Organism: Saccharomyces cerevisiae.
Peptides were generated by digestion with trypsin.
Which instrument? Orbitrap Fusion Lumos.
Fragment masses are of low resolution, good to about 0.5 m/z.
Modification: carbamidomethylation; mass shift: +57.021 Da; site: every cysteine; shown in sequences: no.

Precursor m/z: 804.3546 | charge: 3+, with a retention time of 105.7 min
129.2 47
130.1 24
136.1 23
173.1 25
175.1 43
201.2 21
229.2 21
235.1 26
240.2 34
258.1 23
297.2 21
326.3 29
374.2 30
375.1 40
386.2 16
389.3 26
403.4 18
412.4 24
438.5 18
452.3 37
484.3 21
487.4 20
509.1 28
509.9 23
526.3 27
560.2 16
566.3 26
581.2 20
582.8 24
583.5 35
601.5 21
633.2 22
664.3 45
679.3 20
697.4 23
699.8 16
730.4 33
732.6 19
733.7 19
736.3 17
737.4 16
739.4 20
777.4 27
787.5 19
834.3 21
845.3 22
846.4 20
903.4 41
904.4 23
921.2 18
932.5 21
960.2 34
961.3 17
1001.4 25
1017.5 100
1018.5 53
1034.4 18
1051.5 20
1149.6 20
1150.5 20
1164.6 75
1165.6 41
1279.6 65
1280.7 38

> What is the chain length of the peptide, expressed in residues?
Its length is 21 residues.

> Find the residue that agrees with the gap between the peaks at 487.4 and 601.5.
The difference is 114.1, which corresponds to asparagine (N), residue mass 114.0.

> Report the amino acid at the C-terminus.
R, arginine.

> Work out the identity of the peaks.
{"1017.5": "y9", "1164.6": "y10", "1279.6": "y11", "1018.5": "y9 13C", "129.2": "a1", "664.3": "b6-H3PO4", "175.1": "y1", "1165.6": "y10 13C", "1280.7": "y11 13C", "730.4": "y6", "374.2": "y3", "777.4": "b7-H3PO4", "389.3": "b7-H3PO4++", "1001.4": "b9-H2O", "582.8": "y10++", "845.3": "y7", "601.5": "y5", "297.2": "b3-H3PO4", "834.3": "b8-H3PO4", "932.5": "b8", "487.4": "y4", "1149.6": "b11-H3PO4", "581.2": "b5", "1034.4": "b10-H3PO4"}

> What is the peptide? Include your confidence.
RAS[Phospho]DAT[Phospho]LGSIDFGDDENIAKR (confidence 98%)

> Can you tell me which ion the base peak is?
m/z 1017.5, ion y9, the last 9 residues (GDDENIAKR), charge 1+.

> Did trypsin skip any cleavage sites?
n = 2; after R1 and K20.

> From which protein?
Metal resistance protein YCF1 (YCF1, P39109), residues 906 to 926.

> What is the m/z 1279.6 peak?
Assignment for m/z 1279.6: y11, i.e. the last 11 residues (DFGDDENIAKR), charge 1+.